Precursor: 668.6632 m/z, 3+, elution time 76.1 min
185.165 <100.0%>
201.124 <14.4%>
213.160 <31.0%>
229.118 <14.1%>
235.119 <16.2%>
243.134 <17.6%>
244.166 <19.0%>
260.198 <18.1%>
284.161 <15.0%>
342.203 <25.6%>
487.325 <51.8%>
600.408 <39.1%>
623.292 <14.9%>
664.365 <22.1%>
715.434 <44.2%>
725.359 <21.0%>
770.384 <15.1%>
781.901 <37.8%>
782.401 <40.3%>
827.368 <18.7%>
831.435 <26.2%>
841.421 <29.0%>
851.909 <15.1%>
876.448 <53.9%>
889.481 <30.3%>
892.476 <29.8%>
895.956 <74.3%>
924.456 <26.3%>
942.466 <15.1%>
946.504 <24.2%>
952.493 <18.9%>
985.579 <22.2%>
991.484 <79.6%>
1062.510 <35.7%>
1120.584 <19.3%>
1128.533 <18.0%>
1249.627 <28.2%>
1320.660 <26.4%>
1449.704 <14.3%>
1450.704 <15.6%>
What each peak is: 185.17 [internal VL-CO], 991.48 [y9], 876.45 [y8], 487.33 [y5], 715.43 [y7], 600.41 [y6], 1062.51 [y10], 213.16 [internal VL], 841.42 [b8], 924.46 [b9-H2O], 244.17 [y5^2], 260.20 [y2], 1128.53 [b11], 235.12 [internal PH], 770.38 [b7], 942.47 [b9], 851.91 [y16^2], 284.16 [b3-H2O], 201.12 [internal DL-CO], 229.12 [internal DL]
Interpretation: STIPHAYATADC[Carboxymethyl]DLGAVLK
Reliability: 0.99
Not ruled out: -
Modifications: carboxymethylation on C12
Calculated monoisotopic mass: 2002.9670 Da
Mass error: +0.4 ppm
Matched intensity: 55%
Cleavages seen: 10 of 18
Measured neutral mass: 2002.968 Da
Order taken from the database: S1-I3, P4-Y7, G15-V17, L18-K19

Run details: Species of origin: Sus scrofa. The sample: material: vocal fold; treatment: native (not decellularized). Proteolysis: trypsin. Source instrument: Orbitrap Fusion.